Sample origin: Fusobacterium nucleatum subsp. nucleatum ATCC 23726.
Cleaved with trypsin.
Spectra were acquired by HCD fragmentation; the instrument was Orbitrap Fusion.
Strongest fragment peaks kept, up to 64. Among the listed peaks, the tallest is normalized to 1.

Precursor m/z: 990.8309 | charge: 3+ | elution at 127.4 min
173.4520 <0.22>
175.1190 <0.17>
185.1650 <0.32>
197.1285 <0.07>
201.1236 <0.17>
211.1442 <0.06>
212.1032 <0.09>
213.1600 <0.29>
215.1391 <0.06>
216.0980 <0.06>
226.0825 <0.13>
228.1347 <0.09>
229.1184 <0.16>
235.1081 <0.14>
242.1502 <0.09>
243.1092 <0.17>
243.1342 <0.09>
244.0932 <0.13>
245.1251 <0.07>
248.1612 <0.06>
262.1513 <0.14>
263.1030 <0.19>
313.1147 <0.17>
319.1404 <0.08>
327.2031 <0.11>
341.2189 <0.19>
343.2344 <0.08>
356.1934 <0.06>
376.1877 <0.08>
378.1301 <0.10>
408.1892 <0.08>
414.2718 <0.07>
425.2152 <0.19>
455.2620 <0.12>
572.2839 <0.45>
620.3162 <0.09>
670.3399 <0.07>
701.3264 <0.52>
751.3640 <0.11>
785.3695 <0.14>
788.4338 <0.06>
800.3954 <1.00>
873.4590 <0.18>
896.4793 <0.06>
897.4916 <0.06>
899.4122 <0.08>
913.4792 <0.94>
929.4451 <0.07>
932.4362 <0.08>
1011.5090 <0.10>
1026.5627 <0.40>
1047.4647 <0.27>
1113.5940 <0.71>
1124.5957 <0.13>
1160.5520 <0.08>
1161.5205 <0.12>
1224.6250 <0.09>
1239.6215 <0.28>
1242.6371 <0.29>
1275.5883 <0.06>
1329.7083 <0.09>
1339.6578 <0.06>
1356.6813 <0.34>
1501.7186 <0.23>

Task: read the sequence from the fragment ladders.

The precursor ion at m/z 990.8309 carries charge 3+, so its neutral mass is 2969.471 Da.

The y series goes from the C-terminus, and its starting value is water plus a proton (19.018):
y1 175.1190: +156.1012 = R
y2 262.1513: +87.0323 = S
y3 425.2152: +163.0639 = Y
y4 572.2839: +147.0687 = F
y5 701.3264: +129.0425 = E
y6 800.3954: +99.0690 = V
y7 913.4792: +113.0838 = L/I
y8 1026.5627: +113.0835 = L/I
y9 1113.5940: +87.0313 = S
y10 1242.6371: +129.0431 = E
y11 1356.6813: +114.0442 = N
Last y -> MH+ (whole peptide): 1613.80 = residues left unassigned

With a proton (1.007) as the starting point, the b ladder from the N-terminus reads:
b2 213.1600: +212.1527 = perhaps L/I + V (order unknown)
b3 341.2189: +128.0589 = Q
b4 455.2620: +114.0431 = N
b? 896.4793: +441.2173 = residues left unassigned
b? 1011.5090: +115.0297 = D
b? 1124.5957: +113.0867 = L/I
b? 1239.6215: +115.0258 = D
b? 1501.7186: +262.0971 = perhaps D + F, or M + M (order unknown)

Between the cleavages of b 1501.7186 and y 1356.6813, by the precursor mass: 113.09 = L/I

Together the steps give <212.1527>QN<441.2173>DLD<262.0971>LNESLLVEFYSR, with each open stretch written as its mass. Any L could be I.

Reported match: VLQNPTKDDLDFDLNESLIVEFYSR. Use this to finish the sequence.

212.1527: VL, 212.152 by calculation
441.2173: PTKD, 441.222 by calculation
262.0971: FD, 262.095 by calculation
Total: 2969.466 Da calculated, 2969.471 Da from the precursor.

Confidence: firm, 99%
Fragment matches: 800.3954: y6; 913.4792: y7; 1113.5940: y9; 701.3264: y5; 572.2839: y4; 1026.5627: y8; 1356.6813: y11; 185.1650: a2; 1242.6371: y10; 213.1600: b2; 1239.6215: b11; 1501.7186: b13; 341.2189: b3; 425.2152: y3; 263.1030: DF internal; 175.1190: y1; 243.1092: QN internal; 201.1236: SL internal; 229.1184: DL internal; 235.1081: DF-CO internal; 262.1513: y2; 244.0932: NE internal; 226.0825: NE-H2O internal; 1124.5957: b10; 455.2620: b4; 751.3640: b13 2+; 327.2031: PTK internal; 378.1301: DFD internal; 1011.5090: b9; 620.3162: b11 2+; 1224.6250: y10-H2O; 212.1032: NP internal; 228.1347: LN internal; 242.1502: LQ internal; 376.1877: LDF internal; 408.1892: y3-NH3; 670.3399: PTKDDL internal; 929.4451: b16 2+; 245.1251: y2-NH3; 356.1934: LQN internal; 1339.6578: y11-NH3; 216.0980: NE-CO internal; 896.4793: b8